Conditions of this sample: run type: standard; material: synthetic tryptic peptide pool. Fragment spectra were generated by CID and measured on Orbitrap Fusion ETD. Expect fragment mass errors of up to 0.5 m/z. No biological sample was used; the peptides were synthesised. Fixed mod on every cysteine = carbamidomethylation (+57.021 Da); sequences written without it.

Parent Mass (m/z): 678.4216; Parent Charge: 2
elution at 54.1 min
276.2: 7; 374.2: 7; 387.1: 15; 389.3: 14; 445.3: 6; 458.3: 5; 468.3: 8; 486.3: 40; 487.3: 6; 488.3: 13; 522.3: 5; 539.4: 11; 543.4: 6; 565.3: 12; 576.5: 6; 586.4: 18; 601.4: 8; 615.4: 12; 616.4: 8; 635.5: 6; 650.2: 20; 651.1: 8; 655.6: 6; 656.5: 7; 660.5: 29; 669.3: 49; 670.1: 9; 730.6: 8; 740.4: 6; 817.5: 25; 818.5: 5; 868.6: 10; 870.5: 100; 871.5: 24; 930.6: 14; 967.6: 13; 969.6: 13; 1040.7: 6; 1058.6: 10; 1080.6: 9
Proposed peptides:
* ALIQLSEIVLTR, 0.99
Modifications: none
Chemical formula: C61H110N16O18
Share of listed intensity explained: 39%
Bond coverage: 9 of 11
Neutral mass: 1354.829 Da
Order taken from the database: A1-L2, T11-R12
Peak labels: 276.2 y2; 389.3 y3; 488.3 y4; 522.3 b5-NH3; 539.4 b5; 586.4 y10 2+; 601.4 y5; 669.3 prec-H2O 2+; 730.6 y6; 817.5 y7; 818.5 y7 iso1; 868.6 b8; 930.6 y8; 967.6 b9; 1040.7 y9-H2O; 1058.6 y9; 1080.6 b10